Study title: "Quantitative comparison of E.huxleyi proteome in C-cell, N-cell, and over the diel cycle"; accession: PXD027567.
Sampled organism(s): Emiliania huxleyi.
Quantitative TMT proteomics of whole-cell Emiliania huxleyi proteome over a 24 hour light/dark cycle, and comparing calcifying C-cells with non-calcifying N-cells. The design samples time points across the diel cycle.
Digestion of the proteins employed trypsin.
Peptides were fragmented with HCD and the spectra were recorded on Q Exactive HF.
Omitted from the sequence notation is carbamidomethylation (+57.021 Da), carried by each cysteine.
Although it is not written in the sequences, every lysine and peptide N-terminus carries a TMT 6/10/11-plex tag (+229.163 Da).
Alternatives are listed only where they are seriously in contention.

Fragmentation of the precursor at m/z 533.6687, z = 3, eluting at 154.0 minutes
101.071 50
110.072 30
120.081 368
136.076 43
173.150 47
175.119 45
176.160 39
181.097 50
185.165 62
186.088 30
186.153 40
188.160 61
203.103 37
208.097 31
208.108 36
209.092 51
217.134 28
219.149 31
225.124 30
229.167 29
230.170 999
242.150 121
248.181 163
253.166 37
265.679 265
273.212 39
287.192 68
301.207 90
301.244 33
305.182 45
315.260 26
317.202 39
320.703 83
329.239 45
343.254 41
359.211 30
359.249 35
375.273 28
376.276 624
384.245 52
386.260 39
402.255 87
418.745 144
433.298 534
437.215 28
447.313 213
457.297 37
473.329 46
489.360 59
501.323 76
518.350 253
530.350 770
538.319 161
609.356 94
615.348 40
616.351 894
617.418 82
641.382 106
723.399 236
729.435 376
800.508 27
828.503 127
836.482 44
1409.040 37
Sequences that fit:
* ATVDLVLQPGK: high
Calculated monoisotopic mass: 1597.9809 Da; Cleavages seen: 9 of 10; From protein: peptidylprolyl isomerase (EMIHUDRAFT_440955, R1F9L9); Location: 195-205; Protein's organism: Emiliania huxleyi; Measured neutral mass: 1597.984 Da; Order taken from the database: L7-Q8
Matched peaks: 101.071 imm. Q; 230.170 cleaved tag; 242.150 internal LQ; 265.679 y3^2+; 273.212 a1; 301.207 b1; 359.249 y1-NH3; 376.276 y1; 384.245 b2-H2O; 402.255 b2; 433.298 y2; 473.329 a3; 501.323 b3; 530.350 y3; 616.351 b4; 641.382 y4-NH3; 729.435 b5; 800.508 a6; 828.503 b6
Apparently also in the isolation window: GPPGANLFVAAK [z=3] - 447.313 y2; 518.350 y3; 538.319 b4; 609.356 b5; 617.418 y4; 723.399 b6; 836.482 b7